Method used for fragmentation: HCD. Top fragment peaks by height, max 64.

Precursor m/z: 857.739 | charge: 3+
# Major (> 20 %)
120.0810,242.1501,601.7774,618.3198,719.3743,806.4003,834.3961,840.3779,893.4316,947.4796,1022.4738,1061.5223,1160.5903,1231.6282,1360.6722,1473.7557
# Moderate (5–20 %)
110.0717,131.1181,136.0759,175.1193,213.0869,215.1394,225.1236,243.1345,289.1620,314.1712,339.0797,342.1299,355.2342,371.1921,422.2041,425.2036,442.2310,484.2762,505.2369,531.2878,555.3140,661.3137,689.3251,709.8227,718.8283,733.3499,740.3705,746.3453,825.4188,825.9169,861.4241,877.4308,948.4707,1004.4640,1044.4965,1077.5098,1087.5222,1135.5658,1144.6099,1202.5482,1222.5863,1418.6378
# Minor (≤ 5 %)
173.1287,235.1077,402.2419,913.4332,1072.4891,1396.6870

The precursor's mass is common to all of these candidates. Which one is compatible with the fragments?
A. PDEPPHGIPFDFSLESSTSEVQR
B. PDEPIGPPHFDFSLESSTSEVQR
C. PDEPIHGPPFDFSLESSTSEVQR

Candidate C. Matched b and y ions by option: 17 for A, 16 for B and 20 for C.

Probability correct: 99%
Interpreted peaks: y1 = 175.1193, y3 = 402.2419, y4 = 531.2878, y5 = 618.3198, y6 = 719.3743, y7 = 806.4003, y8 = 893.4316, y9 = 1022.4738, y10 = 1135.5658, y11 = 1222.5863, y16²⁺ = 913.4332, b2 = 213.0869, b3 = 342.1299, b6 = 689.3251, b7 = 746.3453, b8²⁺ = 422.2041, b10 = 1087.5222, b11 = 1202.5482, b11²⁺ = 601.7774, b13²⁺ = 718.8283, y9-H2O = 1004.4640, b13-H2O = 1418.6378, b13-H2O²⁺ = 709.8227, immonium H = 110.0717, immonium F = 120.0810